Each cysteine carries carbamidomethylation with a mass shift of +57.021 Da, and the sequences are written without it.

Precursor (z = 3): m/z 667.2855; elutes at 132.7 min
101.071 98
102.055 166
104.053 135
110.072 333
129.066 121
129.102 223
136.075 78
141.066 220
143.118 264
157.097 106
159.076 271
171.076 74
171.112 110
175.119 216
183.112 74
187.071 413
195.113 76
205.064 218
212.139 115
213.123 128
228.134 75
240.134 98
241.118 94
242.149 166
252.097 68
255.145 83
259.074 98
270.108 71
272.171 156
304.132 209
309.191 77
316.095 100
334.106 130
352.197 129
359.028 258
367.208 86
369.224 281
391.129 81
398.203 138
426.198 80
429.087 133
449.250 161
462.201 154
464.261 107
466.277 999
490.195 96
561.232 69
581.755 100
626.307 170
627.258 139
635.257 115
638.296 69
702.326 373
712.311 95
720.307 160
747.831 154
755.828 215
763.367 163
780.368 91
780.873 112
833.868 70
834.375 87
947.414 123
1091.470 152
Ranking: no peptide assigned
Measured neutral mass: 1998.835 Da

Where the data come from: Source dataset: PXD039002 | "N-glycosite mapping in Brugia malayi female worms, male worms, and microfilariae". Sample: Brugia malayi. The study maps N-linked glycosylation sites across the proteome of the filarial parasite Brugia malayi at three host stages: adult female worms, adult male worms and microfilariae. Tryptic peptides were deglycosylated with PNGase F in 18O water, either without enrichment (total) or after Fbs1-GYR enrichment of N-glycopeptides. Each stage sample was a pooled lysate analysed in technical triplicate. Conditions of this sample: material: whole worms; time: adult male; treatment: PNGase F deglycosylation in 18O water; extract: total tryptic peptides (no enrichment). Digestion of the proteins employed trypsin. Run on Q Exactive.